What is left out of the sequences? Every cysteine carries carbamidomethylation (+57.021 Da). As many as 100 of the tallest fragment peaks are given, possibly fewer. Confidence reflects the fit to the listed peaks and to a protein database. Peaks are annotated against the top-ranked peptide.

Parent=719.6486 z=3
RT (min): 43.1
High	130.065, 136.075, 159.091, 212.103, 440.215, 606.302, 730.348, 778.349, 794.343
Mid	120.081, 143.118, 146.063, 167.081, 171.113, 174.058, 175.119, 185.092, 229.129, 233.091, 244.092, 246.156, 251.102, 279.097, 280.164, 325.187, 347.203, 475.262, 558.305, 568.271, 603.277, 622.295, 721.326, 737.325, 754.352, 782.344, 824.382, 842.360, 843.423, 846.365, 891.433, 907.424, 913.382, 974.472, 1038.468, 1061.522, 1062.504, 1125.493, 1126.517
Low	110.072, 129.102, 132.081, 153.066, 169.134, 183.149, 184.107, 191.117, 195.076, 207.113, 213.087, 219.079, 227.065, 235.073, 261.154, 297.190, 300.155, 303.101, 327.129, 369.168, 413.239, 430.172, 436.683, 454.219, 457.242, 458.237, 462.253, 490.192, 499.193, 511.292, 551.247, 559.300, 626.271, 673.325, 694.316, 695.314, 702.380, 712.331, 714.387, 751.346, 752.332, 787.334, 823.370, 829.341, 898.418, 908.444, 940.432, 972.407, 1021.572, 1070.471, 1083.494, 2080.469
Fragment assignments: y1 +R (175.119); y2 +A (246.156); y3 +T (347.203); y4 +Q (475.262); y5 +M (606.302); y6 +D (721.326); y7 +G (778.349); y8 +L (891.433); y9 +M[+15.9949] (1038.468); y10 +S (1125.493); b2 +YD (279.097); b4 +PN (490.192); b5 +I (603.277); b7 +DQ (846.365); y2-NH3 (229.129); y4-NH3 (458.237); y9-CH4SO (974.472); b7-NH3 (829.341); a2 (251.102); int. PNI (325.187); int. DPN (327.129); int. DQW (430.172); int. DPNI (440.215); int. PNIDQ (568.271); int. PNIDQW (754.352); imm(Y) (136.075); imm(W) (159.091)
Sequence: YDPNIDQWSM[+15.9949]LGDMQTAR
Probability: 0.75
Next best: YDPNIDQWSMLGDM[+15.9949]QTAR - 0.20
Precursor neutral mass: 2155.924 Da

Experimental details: Taxon: Homo sapiens. Digestion was done with trypsin. MS2 fragmentation method: HCD.